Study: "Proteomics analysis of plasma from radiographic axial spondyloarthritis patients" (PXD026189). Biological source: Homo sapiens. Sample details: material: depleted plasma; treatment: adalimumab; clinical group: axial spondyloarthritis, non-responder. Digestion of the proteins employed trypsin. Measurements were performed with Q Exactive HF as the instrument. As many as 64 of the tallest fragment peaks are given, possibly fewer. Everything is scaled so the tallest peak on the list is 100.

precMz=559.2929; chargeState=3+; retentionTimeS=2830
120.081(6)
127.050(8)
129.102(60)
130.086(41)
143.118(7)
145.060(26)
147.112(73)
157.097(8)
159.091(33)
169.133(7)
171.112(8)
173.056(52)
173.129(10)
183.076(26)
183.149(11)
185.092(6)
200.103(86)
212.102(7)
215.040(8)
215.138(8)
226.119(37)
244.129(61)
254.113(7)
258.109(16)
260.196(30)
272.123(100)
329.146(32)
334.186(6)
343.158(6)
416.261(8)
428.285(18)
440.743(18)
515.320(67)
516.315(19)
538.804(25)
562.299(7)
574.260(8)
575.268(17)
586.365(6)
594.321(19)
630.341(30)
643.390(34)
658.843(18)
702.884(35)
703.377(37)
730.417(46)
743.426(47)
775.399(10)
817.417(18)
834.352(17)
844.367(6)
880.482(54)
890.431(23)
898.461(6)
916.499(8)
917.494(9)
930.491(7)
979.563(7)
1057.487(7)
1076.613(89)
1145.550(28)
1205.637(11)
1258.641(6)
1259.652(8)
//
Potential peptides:
* N[+0.9840]GVAQEPVHLDSPAIK - 95%
PTMs: deamidation on N1
Chemical formula: C73H118N20O25
Monoisotopic mass: 1674.8577 Da
Precursor error: -0.5 ppm
Protein match: Alpha-1B-glycoprotein (A1BG, P04217)
Residues: 63-78
Taxon: Homo sapiens
Peak assignments:
147.112  y1
260.196  y2
428.285  y4
515.320  y5
630.341  y6
743.426  y7
880.482  y8
440.743  y8^2
979.563  y9
1076.613  y10
538.804  y10^2
1205.637  y11
702.884  y13^2
173.056  b2
272.123  b3
343.158  b4
129.102  y1-H2O
130.086  y1-NH3
594.321  y11-H2O^2
658.843  y12-NH3^2
254.113  b3-H2O
145.060  a2
244.129  a3
143.118  int VA-CO
157.097  int GV
171.112  int VA
185.092  int SP
200.103  int AQ
258.109  int QE
329.146  int AQE
334.186  int PVH
562.299  int PVHLD